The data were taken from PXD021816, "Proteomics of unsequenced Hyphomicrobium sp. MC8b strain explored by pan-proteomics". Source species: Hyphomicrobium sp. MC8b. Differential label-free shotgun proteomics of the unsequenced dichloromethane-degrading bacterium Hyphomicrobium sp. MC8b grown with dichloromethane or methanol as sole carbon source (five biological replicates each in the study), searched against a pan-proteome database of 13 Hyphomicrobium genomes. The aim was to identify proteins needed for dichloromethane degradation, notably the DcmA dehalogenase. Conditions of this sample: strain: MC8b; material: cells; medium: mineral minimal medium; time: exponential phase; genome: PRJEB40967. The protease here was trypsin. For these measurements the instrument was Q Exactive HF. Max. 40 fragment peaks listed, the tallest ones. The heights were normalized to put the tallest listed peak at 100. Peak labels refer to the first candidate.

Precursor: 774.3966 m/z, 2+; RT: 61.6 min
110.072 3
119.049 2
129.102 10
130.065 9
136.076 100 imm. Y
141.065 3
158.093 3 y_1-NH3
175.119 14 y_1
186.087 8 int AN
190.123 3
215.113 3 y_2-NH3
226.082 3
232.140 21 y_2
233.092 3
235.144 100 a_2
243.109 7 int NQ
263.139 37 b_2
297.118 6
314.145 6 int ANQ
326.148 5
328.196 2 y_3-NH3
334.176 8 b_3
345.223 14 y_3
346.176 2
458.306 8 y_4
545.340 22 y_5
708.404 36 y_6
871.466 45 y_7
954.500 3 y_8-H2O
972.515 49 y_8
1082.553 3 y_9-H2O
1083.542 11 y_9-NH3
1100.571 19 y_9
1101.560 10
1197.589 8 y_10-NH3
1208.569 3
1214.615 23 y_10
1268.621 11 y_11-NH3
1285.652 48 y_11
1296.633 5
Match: YVANQTYYSLIGR, toss-up, 50%; alternatively YVANQTYYSLLGR, toss-up, 50%
Neutral mass: 1546.779 Da